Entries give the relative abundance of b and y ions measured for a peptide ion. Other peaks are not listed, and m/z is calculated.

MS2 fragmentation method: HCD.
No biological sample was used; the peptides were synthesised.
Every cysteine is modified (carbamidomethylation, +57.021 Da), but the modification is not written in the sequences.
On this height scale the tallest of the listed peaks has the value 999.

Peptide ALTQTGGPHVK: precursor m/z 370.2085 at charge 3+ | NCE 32
147.1128	334	y(1)
185.1284	456	b(2)
192.1237	2	y(3)++
240.6501	76	y(4)++
246.1812	199	y(2)
269.1608	79	y(5)++
286.1761	44	b(3)
297.6715	93	y(6)++
348.1954	137	y(7)++
383.2401	70	y(3)
412.2247	77	y(8)++
432.2221	54	b(9)++
462.7485	373	y(9)++
480.2929	127	y(4)
481.7563	19	b(10)++
515.2824	11	b(5)
519.2905	40	y(10)++
537.3143	141	y(5)
594.3358	464	y(6)
695.3835	999	y(7)
726.3781	5	b(8)
823.4421	56	y(8)
863.4370	2	b(9)
924.4897	6	y(9)

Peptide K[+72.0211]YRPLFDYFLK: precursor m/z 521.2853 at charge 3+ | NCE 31
147.1128	999	y(1)
260.1969	735	y(2)
260.6476	611	b(3)++
285.6679	45	y(4)++
309.1739	480	b(4)++
365.7159	46	b(5)++
407.2653	247	y(3)
496.7636	226	b(7)++
520.2878	744	b(3)
570.3286	532	y(4)
599.8346	283	y(9)++
681.3663	728	y(10)++
685.3555	537	y(5)
730.4246	741	b(5)
832.4240	262	y(6)
877.4930	56	b(6)
945.5081	125	y(7)
992.5200	430	b(7)
1042.5608	32	y(8)
1155.5834	654	b(8)
1302.6517	90	b(9)

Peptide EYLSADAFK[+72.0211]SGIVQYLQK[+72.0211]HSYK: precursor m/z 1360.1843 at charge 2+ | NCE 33
147.1128	154	y(1)
293.1132	944	b(2)
397.2082	492	y(3)
406.1973	216	b(3)
534.2671	797	y(4)
734.3832	742	y(5)
750.3304	205	b(7)
791.3934	99	b(14)++
862.4418	380	y(6)
897.3989	85	b(8)
975.5258	487	y(7)
1138.5891	520	y(8)
1266.6477	439	y(9)
1365.7162	687	y(10)
1478.8002	133	y(11)
1535.8217	525	y(12)
1622.8536	999	y(13)
1822.9697	329	y(14)
1970.0382	175	y(15)

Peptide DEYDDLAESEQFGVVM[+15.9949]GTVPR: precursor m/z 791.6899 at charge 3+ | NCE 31
175.1190	975	y(1)
245.0768	878	b(2)
272.1717	999	y(2)
338.6760	88	y(6)++
371.2401	357	y(3)
388.2102	284	y(7)++
408.1401	165	b(3)
466.2551	49	y(9)++
472.2878	34	y(4)
523.1671	98	b(4)
529.3093	760	y(5)
539.7893	47	y(10)++
603.8186	23	y(11)++
638.1940	203	b(5)
668.3399	5	y(12)++
676.3447	843	y(6)
711.8559	72	y(13)++
751.2781	179	b(6)
775.4131	853	y(7)
776.3772	136	y(14)++
811.8958	9	y(15)++
822.3152	200	b(7)
874.4815	180	y(8)
925.9513	25	y(17)++
931.5030	825	y(9)
951.3578	187	b(8)
1038.3898	33	b(9)
1078.5714	173	y(10)
1206.6300	20	y(11)
1335.6726	17	y(12)
1422.7046	42	y(13)
1551.7472	13	y(14)

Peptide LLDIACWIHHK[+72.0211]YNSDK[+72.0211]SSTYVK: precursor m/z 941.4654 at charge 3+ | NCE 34
147.1128	294	y(1)
227.1754	350	b(2)
246.1812	128	y(2)
342.2024	956	b(3)
409.2445	143	y(3)
510.2922	121	y(4)
597.3243	90	y(5)
684.3563	97	y(6)
850.9099	127	y(13)++
884.4724	190	y(7)
919.4394	373	y(14)++
969.9620	999	b(15)++
999.4993	94	y(8)
1086.5314	140	y(9)
1200.5742	190	y(10)
1363.6376	244	y(11)
1563.7537	154	y(12)
1700.8126	157	y(13)

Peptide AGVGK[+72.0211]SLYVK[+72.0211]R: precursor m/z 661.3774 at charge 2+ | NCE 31
129.0659	61	b(2)
175.1190	625	y(1)
228.1343	153	b(3)
243.1396	37	b(5)++
285.1557	93	b(4)
375.2350	228	y(2)
474.3035	215	y(3)
485.2718	122	b(5)
519.3031	44	y(7)++
597.3481	34	y(9)++
625.8588	13	y(10)++
637.3668	471	y(4)
685.3879	17	b(7)
750.4509	377	y(5)
837.4828	999	y(6)
947.5197	6	b(9)
1037.5990	153	y(7)
1193.6888	27	y(9)
1250.7103	1	y(10)

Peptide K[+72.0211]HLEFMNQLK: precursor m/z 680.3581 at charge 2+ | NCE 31
147.1128	346	y(1)
260.1969	108	y(2)
338.1823	999	b(2)
388.2554	31	y(3)
451.2664	217	b(3)
455.2286	12	y(7)++
486.7340	89	b(7)++
502.2984	52	y(4)
550.7633	125	b(8)++
580.3000	419	y(9)++
580.3090	419	b(4)
607.3054	54	b(9)++
633.3389	29	y(5)
727.3774	185	b(5)
780.4073	169	y(6)
858.4178	76	b(6)
909.4499	214	y(7)
972.4608	90	b(7)
1022.5339	520	y(8)
1100.5193	157	b(8)
1159.5929	30	y(9)
1213.6034	28	b(9)

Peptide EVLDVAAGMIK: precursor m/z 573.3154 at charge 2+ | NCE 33
147.1128	248	y(1)
229.1183	999	b(2)
260.1969	251	y(2)
448.2588	172	y(4)
519.2960	160	y(5)
590.3331	425	y(6)
627.3348	83	b(6)
689.4014	249	y(7)
804.4284	274	y(8)
917.5125	84	y(9)

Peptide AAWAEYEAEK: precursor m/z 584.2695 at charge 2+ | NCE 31
143.0815	246	b(2)
147.1128	206	y(1)
276.1554	60	y(2)
329.1608	196	b(3)
347.1925	250	y(3)
400.1979	137	b(4)
420.1927	6	y(7)++
476.2351	138	y(4)
513.2324	80	y(8)++
529.2405	41	b(5)
548.7509	8	y(9)++
639.2985	379	y(5)
768.3410	575	y(6)
839.3781	999	y(7)
892.3835	13	b(8)
1025.4574	216	y(8)
1096.4945	41	y(9)

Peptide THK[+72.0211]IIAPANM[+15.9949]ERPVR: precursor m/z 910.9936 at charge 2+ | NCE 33
175.1190	398	y(1)
239.1139	671	b(2)
371.2401	306	y(3)
439.2299	999	b(3)
552.3140	743	b(4)
665.3981	447	b(5)
736.4352	417	b(6)